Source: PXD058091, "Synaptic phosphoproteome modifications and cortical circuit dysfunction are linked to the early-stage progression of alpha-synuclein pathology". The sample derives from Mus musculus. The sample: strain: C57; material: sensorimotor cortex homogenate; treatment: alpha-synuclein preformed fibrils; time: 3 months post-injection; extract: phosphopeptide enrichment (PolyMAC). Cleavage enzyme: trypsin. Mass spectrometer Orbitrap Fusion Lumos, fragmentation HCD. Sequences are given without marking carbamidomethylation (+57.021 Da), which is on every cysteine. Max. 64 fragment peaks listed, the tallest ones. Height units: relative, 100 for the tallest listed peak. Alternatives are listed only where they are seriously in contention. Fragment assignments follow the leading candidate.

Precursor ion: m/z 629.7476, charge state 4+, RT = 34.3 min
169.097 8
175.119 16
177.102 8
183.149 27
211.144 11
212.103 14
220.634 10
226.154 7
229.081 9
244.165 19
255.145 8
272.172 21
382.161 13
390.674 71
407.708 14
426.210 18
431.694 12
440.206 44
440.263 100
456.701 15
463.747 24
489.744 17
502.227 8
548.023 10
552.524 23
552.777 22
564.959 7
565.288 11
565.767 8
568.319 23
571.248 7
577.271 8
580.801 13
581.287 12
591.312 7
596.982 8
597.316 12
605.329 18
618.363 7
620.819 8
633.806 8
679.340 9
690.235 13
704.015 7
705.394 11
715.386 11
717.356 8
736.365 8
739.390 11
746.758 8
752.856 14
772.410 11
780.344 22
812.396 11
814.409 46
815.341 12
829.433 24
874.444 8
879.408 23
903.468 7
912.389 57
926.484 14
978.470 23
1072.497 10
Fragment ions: 175.12 is y1, 212.10 is internal-GGP, 220.63 is y4++, 229.08 is b2, 255.15 is y2-NH3, 272.17 is y2, 440.26 is y4, 463.75 is y9++, 568.32 is y5, 715.39 is y6, 746.76 is b18-H3PO4++, 772.41 is y7, 829.43 is y8, 926.48 is y9
Candidates:
- [Acetyl]-ADGDS[Phospho]GS[Phospho]ERGGGGGGGGGPGGFQPAPR | very likely, 90%
Mods: acetylation on the N-terminus, phosphorylation on S5 and phosphorylation on S7
Formula: C94H144N34O44P2
Explained intensity: 27%
Cleavages seen: 9 of 26
Protein: Transcriptional regulator protein Pur-beta (Purb, O35295)
Location: 2-28
Observed mass: 2514.961 Da